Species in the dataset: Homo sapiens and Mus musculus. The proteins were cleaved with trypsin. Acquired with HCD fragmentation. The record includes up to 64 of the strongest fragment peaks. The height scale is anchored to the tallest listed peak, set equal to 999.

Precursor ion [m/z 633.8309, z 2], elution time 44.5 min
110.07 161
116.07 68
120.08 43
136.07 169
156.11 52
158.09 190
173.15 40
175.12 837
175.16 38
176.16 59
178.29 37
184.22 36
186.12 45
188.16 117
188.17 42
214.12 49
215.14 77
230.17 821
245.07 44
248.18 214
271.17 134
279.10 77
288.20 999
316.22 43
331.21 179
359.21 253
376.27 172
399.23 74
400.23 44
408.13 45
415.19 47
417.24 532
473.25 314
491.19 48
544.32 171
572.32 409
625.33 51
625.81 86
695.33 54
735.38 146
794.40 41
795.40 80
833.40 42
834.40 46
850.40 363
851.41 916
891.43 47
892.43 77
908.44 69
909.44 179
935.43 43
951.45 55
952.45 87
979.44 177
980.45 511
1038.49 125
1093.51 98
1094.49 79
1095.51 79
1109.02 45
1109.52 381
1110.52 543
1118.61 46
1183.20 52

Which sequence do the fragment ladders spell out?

At charge 2+, a precursor m/z of 633.8309 gives a neutral mass of 1265.647 Da.

Reading from the C-terminal end, the y series starts at water plus a proton (19.018):
y1 175.12: +156.10 = R
y2 288.20: +113.08 = L/I
y3 417.24: +129.04 = E
y5 695.33: +278.09 = a gap (could be D + Y, or F + M, or M + M(+15.99), in either order)
y6 794.40: +99.07 = V
y7 908.44: +114.04 = N
Delta mass, final y ion to intact peptide (MH+): 358.21 = E with the terminal +229.16

b series read N-terminus first; origin at a proton (1.007):
b1 359.21: +358.20 = E with the terminal +229.16
b2 473.25: +114.04 = N
b3 572.32: +99.07 = V
b4 735.38: +163.06 = Y
b5 850.40: +115.02 = D
b6 979.44: +129.04 = E
Final b -> MH+ less water: 269.20 = a gap (could be L/I + R, in either order)

It matches [+229.1629]-ENVYDELR, which is 1265.645 Da by calculation. Telling L from I takes more than these masses.

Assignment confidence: 0.99
Peaks accounted for:
175.12: y1
288.20: y2
417.24: y3
695.33: y5
794.40: y6
908.44: y7
359.21: b1
473.25: b2
572.32: b3
735.38: b4
850.40: b5
979.44: b6
158.09: y1-NH3
271.17: y2-NH3
399.23: y3-H2O
331.21: a1
544.32: a3
951.45: a6
186.12: internal-NV-CO
214.12: internal-NV
245.07: internal-DE
279.10: internal-YD
408.13: internal-YDE
136.07: Y immonium
230.17: tag ion